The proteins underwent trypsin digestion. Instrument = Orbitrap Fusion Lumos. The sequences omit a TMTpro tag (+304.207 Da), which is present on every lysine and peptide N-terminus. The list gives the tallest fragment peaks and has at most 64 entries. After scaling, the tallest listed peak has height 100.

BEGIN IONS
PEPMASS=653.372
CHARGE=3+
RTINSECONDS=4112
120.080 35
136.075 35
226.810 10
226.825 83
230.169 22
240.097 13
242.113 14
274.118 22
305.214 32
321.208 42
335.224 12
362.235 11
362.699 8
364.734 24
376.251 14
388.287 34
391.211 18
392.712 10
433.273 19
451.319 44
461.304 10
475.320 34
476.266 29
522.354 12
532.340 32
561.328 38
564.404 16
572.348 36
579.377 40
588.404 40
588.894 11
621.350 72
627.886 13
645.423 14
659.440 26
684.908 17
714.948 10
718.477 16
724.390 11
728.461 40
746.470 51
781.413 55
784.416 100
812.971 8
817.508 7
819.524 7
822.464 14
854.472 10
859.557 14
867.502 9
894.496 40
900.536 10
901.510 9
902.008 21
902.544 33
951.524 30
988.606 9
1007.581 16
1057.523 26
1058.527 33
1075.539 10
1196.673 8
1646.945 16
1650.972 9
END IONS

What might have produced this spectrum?
AGQYGIIPGSMGAK (firm)

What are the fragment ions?
451.319 → y1
522.354 → y2
579.377 → y3
854.472 → y6
951.524 → y7
476.266 → y7 2+
376.251 → b1
433.273 → b2
561.328 → b3
724.390 → b4
781.413 → b5
894.496 → b6
1007.581 → b7
242.113 → PGS internal
136.075 → immonium Y
305.214 → tag ion

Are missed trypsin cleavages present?
None were missed.

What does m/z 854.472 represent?
You are looking at y6 at m/z 854.472, which corresponds to the last 6 residues (GSMGAK), charge 1+.

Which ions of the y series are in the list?
y1, y2, y3, y6 and y7.

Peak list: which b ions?
b1, b2, b3, b4, b5, b6 and b7.